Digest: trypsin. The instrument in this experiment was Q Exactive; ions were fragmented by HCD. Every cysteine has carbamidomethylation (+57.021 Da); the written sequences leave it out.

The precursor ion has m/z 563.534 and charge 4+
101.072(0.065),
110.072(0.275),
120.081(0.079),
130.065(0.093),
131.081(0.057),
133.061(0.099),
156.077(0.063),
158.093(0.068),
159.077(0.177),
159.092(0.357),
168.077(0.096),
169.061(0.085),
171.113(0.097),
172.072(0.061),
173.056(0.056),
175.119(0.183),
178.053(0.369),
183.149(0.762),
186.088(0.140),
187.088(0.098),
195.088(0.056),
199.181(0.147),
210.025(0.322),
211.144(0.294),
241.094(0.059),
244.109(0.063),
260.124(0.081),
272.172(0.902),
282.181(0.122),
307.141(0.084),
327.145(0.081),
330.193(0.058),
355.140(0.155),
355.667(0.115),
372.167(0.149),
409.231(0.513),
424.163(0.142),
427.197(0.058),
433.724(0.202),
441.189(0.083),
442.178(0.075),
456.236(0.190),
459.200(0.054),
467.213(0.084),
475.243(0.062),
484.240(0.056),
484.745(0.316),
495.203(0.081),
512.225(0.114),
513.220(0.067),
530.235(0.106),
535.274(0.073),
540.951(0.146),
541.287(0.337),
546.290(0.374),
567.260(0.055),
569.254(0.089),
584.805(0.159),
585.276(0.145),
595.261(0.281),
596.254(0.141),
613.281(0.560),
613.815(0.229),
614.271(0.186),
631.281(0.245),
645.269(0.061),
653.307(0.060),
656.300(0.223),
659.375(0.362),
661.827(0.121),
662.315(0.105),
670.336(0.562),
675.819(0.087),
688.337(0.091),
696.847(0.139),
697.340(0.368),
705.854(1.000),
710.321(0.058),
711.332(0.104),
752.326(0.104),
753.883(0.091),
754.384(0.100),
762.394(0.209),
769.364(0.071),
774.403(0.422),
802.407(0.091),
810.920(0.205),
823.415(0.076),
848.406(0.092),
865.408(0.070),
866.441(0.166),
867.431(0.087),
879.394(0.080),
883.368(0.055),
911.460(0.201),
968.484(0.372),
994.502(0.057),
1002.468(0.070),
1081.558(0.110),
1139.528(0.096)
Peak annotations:
m/z 175.12: y1
m/z 272.17: y2
m/z 409.23: y3
m/z 546.29: y4
m/z 659.38: y5
m/z 330.19: y5^2+
m/z 774.40: y6
m/z 911.46: y7
m/z 456.24: y7^2+
m/z 968.48: y8
m/z 484.75: y8^2+
m/z 1081.56: y9
m/z 541.29: y9^2+
m/z 584.81: y10^2+
m/z 670.34: y12^2+
m/z 705.85: y13^2+
m/z 762.39: y14^2+
m/z 810.92: y15^2+
m/z 540.95: y15^3+
m/z 186.09: b2
m/z 372.17: b3
m/z 459.20: b4
m/z 530.24: b5
m/z 631.28: b6
m/z 661.83: y12-NH3^2+
m/z 696.85: y13-H2O^2+
m/z 697.34: y13-NH3^2+
m/z 753.88: y14-NH3^2+
m/z 802.41: y15-NH3^2+
m/z 168.08: b2-H2O
m/z 169.06: b2-NH3
m/z 355.14: b3-NH3
m/z 441.19: b4-H2O
m/z 442.18: b4-NH3
m/z 512.23: b5-H2O
m/z 710.32: b7-H2O
m/z 823.42: b8-H2O
m/z 101.07: a1
m/z 158.09: a2
m/z 131.08: internal SA-CO
m/z 159.08: internal SA
m/z 171.11: internal LG
m/z 172.07: internal NG
m/z 183.15: internal PI-CO
m/z 195.09: internal GH
m/z 211.14: internal PI
m/z 244.11: internal GW
m/z 260.12: internal SAT
m/z 282.18: internal PIA
m/z 110.07: imm H
m/z 159.09: imm W
m/z 754.38: y14-NH3^2+ isotope
Candidates:
1) QGWSATPIANGSLGHDIHHPR [99%]
Modifications: none
Molecular formula: C98H147N33O29
Share of listed intensity explained: 66%
Bond coverage: 18 of 20
Termini: one end was not made by the enzyme
Stretches of unproven order: Q1-G2, N10-G11